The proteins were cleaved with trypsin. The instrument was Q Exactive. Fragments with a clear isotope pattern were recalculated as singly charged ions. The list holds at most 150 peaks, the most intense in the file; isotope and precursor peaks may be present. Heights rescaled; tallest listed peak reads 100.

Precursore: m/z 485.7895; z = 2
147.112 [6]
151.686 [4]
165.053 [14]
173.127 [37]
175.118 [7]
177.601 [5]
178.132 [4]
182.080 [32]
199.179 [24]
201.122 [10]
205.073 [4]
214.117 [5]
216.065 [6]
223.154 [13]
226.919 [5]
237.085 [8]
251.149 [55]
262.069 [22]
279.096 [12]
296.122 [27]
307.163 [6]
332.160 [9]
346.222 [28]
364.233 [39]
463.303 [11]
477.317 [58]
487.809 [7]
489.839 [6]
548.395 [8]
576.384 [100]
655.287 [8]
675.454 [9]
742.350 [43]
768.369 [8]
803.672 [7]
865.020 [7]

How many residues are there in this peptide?
Residues: 8.

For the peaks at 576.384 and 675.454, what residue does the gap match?
The two peaks differ by 99.070; this matches valine (V), residue mass 99.068.

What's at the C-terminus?
Residue: tyrosine (Y).

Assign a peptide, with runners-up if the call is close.
1) HLILVVNY (99%)

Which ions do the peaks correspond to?
b5 576.384 | b4 477.317 | b2 251.149 | b3 364.233 | y1 182.080 | b3-18 346.222 | y2 296.122 | a2 223.154 | y2-17 279.096 | b6 675.454 | internal-VN 214.117